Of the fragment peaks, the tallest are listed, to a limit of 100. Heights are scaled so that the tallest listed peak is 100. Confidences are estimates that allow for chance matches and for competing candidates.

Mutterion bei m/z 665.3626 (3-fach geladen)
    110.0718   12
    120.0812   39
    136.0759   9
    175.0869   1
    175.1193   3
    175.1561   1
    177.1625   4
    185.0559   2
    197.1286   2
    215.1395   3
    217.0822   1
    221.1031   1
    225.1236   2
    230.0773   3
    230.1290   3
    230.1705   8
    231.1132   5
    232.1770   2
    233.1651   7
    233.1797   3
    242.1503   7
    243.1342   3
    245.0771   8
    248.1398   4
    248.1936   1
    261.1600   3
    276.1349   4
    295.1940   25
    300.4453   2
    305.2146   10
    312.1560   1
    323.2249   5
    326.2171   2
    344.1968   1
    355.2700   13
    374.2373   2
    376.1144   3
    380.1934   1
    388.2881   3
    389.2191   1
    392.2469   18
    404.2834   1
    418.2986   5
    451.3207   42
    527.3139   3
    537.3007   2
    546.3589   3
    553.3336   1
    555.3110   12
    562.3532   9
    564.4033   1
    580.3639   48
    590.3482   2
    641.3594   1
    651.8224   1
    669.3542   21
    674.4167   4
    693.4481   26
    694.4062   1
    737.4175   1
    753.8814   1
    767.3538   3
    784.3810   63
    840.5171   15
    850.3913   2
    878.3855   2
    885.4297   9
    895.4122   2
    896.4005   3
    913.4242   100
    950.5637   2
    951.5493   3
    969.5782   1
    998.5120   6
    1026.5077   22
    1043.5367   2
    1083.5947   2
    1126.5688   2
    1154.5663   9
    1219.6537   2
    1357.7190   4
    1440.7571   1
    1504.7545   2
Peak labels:
451.3207,y1+
580.3639,y2+
693.4481,y3+
840.5171,y4+
392.2469,b1+
555.3110,b2+
669.3542,b3+
784.3810,b4+
913.4242,b5+
1026.5077,b6+
1154.5663,b7+
562.3532,y2-H2O+
950.5637,y5-H2O+
951.5493,y5-NH3+
537.3007,b2-H2O+
767.3538,b4-NH3+
895.4122,b5-H2O+
896.4005,b5-NH3+
527.3139,a2+
641.3594,a3+
885.4297,a5+
998.5120,a6+
1126.5688,a7+
215.1395,int. EL-CO
217.0822,int. DE-CO
225.1236,int. EL-H2O
230.0773,int. ND
233.1651,int. FL-CO
242.1503,int. LQ
243.1342,int. EL
245.0771,int. DE
248.1398,int. QF-CO
261.1600,int. FL
276.1349,int. QF
389.2191,int. LQF
120.0812,F immonium
136.0759,Y immonium
305.2146,tag ion
Putative IDs:
1. [+304.2071]-SYNDELQFLEK[+304.2071] [0.99]
Molecular formula: C78[13C]14H142N16[15N]4O28; Theoretical neutral mass: 1993.0654 Da; Intensity explained: 78%; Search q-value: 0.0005; Taxon: Homo sapiens; Neutral mass: 1993.066 Da; Order not shown by the fragments: none

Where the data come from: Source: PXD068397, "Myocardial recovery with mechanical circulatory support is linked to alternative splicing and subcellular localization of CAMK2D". Origin (species): Homo sapiens. Protease used: trypsin. Data acquired on Q Exactive HF-X. Peaks come from MaxQuant's processed lists, in which most multiply charged fragments are given as 1+.